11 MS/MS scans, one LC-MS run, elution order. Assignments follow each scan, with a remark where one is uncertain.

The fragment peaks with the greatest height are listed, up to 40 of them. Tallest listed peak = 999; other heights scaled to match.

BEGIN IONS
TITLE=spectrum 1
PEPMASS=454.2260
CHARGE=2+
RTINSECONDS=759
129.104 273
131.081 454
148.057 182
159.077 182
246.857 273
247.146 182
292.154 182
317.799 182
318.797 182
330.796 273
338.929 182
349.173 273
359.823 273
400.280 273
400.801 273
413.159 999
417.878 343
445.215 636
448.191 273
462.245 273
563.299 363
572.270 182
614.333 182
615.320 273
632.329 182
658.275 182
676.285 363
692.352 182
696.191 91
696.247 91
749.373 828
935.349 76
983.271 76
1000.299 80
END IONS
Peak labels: y1-H2O = 129.104, a2 = 131.081, b2 = 159.077, y3 = 349.173, precursor-H2O 2+ = 445.215, y5 = 563.299, y6 = 692.352, y7 = 749.373
Likeliest peptide: GTGETISDK, 60%

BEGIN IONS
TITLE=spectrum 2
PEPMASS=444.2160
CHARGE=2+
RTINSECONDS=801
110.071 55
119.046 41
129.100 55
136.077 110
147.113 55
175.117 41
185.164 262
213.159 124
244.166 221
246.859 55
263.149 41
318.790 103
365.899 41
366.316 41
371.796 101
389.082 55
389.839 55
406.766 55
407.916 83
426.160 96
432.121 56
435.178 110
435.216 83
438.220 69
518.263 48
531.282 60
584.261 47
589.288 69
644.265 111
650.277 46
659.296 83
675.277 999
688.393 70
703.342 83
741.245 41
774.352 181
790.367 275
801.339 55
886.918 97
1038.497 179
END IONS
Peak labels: y1 = 175.117, precursor-H2O 2+ = 435.216, y4 = 518.263, y5 = 589.288, y6 = 703.342, y7 = 790.367
Likeliest peptide: PSNADLDR, 90%
PTMs: none; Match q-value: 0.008; Order taken from the database: D5-D7

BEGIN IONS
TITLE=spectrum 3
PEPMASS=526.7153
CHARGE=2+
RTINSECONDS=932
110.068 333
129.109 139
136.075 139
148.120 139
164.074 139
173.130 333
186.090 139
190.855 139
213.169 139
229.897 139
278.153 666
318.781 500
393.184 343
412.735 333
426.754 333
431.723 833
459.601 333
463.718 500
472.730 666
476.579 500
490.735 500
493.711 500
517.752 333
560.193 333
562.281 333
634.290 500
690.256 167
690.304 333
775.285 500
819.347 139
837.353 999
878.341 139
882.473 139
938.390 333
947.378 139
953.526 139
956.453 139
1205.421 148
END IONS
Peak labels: y2 = 278.153, y3 = 393.184, int FHC(+57.02)D = 560.193, b6 = 775.285, y6 = 837.353, y7 = 938.390
Likeliest peptide: NTFHC(+57.02)DMK, 40%

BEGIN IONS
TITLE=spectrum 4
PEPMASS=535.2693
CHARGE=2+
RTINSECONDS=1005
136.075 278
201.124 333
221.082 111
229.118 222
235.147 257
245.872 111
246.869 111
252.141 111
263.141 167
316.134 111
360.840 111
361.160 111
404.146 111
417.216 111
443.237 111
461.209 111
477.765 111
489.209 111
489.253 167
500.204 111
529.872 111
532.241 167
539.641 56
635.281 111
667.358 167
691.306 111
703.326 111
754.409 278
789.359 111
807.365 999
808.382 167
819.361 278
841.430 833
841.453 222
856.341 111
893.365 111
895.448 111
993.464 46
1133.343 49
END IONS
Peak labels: nothing assigned
Likeliest peptide: unknown

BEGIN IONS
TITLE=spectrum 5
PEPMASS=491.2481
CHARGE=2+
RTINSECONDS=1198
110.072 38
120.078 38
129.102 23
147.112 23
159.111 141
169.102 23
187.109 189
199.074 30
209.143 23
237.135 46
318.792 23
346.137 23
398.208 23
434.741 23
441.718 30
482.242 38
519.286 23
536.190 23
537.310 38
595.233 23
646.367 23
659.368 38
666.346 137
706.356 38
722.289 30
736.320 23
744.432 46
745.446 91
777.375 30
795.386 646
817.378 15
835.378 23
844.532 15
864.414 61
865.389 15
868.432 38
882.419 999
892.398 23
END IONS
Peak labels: y1-H2O = 129.102, y1 = 147.112, a2 = 159.111, b2 = 187.109, y8 2+ = 441.718, precursor-H2O 2+ = 482.242, b7 = 736.320, y7-H2O = 777.375, y7 = 795.386, b8-H2O = 817.378, b8 = 835.378, y8-H2O = 864.414, y8-NH3 = 865.389, y8 = 882.419
Likeliest peptide: VSSETTMVK, 60%

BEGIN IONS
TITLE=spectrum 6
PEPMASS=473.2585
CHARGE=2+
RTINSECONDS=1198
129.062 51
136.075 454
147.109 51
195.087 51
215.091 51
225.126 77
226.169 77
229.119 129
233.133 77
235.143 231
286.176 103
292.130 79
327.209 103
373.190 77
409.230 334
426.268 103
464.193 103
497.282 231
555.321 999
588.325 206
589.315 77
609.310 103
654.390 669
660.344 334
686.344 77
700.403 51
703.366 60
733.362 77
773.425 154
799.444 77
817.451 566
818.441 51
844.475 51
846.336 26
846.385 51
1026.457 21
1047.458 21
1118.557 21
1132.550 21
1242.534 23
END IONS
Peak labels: imm. Y = 136.075, b3 = 286.176, y4 = 497.282, y5 = 660.344, y6 = 773.425, y7 = 844.475
Likeliest peptide: TAIYPPQR, 75%

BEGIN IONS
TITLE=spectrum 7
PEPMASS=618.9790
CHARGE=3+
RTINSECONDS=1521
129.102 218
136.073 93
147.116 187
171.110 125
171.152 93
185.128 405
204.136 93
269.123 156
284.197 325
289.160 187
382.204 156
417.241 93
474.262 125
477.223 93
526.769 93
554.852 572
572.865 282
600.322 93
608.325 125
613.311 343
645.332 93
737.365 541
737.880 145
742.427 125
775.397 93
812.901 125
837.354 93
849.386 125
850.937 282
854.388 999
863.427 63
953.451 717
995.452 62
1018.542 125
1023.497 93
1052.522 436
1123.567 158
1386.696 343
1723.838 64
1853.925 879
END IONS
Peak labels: b3 = 269.123, y2 = 289.160, b4 = 382.204, y11 2+ = 608.325, precursor-NH3 3+ = 613.311, y14 2+ = 737.365, y6 = 742.427, y16 2+ = 850.937, y13 = 1386.696
Likeliest peptide: GPNLSGNISGTDPLKDNR, 90%
PTMs: none; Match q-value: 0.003; Species: Actinidia chinensis; Order taken from the database: G1-P2, G6-N7, I8-D12, P13-D16, N17-R18

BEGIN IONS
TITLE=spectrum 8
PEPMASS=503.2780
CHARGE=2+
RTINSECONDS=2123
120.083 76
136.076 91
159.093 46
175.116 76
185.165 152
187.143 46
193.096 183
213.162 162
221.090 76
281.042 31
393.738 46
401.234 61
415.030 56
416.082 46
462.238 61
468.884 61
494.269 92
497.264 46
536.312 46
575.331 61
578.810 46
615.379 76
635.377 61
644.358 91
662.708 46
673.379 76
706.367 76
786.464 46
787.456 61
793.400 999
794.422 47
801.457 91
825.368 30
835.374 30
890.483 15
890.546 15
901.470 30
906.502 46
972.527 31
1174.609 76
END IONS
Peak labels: imm. W = 159.093, y1 = 175.116, a2 = 185.165, b2 = 213.162, y3 = 462.238, precursor-H2O 2+ = 494.269, y4 = 575.331, y5 = 706.367, y6 = 793.400, y7 = 906.502
Likeliest peptide: VLSMITWR, 90%
PTMs: none; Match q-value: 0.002; Order taken from the database: T6-W7

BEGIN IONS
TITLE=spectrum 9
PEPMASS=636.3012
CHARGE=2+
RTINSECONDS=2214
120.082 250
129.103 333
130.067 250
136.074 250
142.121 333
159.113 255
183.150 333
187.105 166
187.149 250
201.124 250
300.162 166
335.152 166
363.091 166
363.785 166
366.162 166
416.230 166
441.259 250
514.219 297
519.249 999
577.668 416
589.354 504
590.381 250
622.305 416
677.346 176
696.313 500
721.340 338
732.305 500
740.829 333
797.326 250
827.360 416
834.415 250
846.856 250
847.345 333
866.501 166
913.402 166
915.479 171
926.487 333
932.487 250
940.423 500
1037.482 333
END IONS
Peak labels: imm. F = 120.082, imm. Y = 136.074, y2 = 335.152, y8 2+ = 519.249, y5 = 696.313, y6 = 827.360, y7 = 940.423, y8 = 1037.482
Likeliest peptide: YAPLMVFDC(+57.02)R, 85%
PTMs: carbamidomethylation on C9; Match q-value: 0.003; Order taken from the database: Y1-A2, V6-D8, C9-R10

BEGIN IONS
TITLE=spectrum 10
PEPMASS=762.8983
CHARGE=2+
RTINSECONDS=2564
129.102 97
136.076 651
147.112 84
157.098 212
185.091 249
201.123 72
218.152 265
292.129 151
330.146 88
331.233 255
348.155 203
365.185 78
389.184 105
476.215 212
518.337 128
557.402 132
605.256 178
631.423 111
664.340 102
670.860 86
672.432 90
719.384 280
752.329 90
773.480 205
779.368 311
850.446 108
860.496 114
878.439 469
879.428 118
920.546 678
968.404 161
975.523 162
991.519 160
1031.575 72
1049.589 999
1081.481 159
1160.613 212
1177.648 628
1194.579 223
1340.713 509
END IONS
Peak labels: nothing assigned
Likeliest peptide: unidentified

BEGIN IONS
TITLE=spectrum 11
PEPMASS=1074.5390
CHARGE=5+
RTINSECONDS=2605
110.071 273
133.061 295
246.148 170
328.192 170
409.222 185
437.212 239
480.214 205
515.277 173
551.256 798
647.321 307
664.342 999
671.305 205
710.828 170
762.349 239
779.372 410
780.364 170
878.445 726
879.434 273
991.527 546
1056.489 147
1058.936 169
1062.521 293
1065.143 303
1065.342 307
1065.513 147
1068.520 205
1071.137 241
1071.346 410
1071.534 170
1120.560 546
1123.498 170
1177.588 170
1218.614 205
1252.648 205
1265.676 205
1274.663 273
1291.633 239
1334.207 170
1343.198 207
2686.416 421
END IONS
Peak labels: nothing assigned
Likeliest peptide: not identified

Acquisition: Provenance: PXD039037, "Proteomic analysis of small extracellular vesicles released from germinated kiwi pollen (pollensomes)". organism=Actinidia chinensis. Proteins were digested with trypsin. Mass spectrometer used: TripleTOF 6600.